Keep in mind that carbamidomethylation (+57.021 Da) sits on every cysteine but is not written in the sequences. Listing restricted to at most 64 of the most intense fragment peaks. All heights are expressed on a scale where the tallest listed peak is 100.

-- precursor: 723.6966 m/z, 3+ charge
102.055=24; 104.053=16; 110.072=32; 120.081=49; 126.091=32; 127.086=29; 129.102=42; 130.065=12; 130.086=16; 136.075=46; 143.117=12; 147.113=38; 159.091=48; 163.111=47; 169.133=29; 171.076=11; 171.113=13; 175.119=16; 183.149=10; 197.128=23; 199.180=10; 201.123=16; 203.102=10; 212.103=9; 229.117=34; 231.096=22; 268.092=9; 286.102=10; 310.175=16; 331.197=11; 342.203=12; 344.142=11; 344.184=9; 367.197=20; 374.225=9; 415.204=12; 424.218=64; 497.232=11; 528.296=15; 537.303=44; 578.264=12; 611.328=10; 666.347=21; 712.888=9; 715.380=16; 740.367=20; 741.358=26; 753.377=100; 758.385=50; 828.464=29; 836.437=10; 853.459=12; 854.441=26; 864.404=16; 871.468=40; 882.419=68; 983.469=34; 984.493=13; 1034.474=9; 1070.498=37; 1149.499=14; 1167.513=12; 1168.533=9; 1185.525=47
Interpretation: IGWK[Carbamyl]TEIIDSTESELGGYK
Est. probability: 90%
PTMs: carbamylation on K4
Molecular formula: C96H149N23O34
Source protein: Peptide chain release factor 1 (prfA, Q9K4E4)
Protein positions: 135-153
Taxon: Streptomyces coelicolor
Residues the ladder does not order: I1-G2, W3-K4, T5-E6
Peak annotations:
147.11	y1
310.18	y2
367.20	y3
424.22	y4
537.30	y5
666.35	y6
753.38	y7
882.42	y8
983.47	y9
1070.50	y10
1185.53	y11
171.11	b2
528.30	b4
758.39	b6
871.47	b7
129.10	y1-H2O
130.09	y1-NH3
864.40	y8-H2O
1167.51	y11-H2O
611.33	b5-H2O
740.37	b6-H2O
741.36	b6-NH3
853.46	b7-H2O
854.44	b7-NH3
143.12	a2
201.12	internal ID-CO
203.10	internal TE-CO
229.12	internal ID
231.10	internal TE
342.20	internal IID
344.18	internal TEI
102.06	E immonium
136.08	Y immonium
159.09	W immonium

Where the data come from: The biological source of the sample is Streptomyces coelicolor. Sample conditions: strain: M145; material: mycelium cells; medium: TSB with 50 mM glucose; time: log phase, 2 days. Digestion protease: trypsin. Spectra were acquired by HCD fragmentation; the instrument was Q Exactive HF-X.